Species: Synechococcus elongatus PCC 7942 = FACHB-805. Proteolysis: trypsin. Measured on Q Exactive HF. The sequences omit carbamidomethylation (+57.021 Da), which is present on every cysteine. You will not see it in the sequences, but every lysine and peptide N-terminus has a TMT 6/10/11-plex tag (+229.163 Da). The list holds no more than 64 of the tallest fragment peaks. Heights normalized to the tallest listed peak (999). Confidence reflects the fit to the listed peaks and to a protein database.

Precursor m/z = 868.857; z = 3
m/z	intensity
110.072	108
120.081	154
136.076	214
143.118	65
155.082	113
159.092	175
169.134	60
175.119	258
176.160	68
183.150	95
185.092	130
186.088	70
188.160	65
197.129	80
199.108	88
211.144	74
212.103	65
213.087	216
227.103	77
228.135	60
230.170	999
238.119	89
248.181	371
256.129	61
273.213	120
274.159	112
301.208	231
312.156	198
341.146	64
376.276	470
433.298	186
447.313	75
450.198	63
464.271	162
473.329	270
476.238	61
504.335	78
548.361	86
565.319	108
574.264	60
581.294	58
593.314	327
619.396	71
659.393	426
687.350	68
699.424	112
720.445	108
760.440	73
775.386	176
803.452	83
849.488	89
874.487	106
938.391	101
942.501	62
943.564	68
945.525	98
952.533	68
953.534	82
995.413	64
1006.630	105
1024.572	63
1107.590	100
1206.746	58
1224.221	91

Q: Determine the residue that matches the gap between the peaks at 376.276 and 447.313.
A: Here the gap is 71.037, a match for alanine (A) with its residue mass of 71.037.

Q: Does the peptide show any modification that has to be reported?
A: No.

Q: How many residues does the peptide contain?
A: It contains 18 residues.

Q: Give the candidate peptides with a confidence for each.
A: AYEPLAALNLLKETATAK - secure

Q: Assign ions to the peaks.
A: 136.076 imm Y, 230.170 whole tag, 273.213 a1, 301.208 b1, 376.276 y1, 447.313 y2, 464.271 b2, 548.361 y3, 565.319 a3, 593.314 b3, 619.396 y4, 659.393 int(KETA), 720.445 y5, 803.452 b5, 849.488 y6, 874.487 b6, 945.525 b7, 1006.630 y15++, 1206.746 y7

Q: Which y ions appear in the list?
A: y1, y2, y3, y4, y5, y6, y7 and y15.

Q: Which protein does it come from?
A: Large ribosomal subunit protein uL1 (rplA, Q31QK4), residues 20 to 37; number of other genes with the same peptide: 1.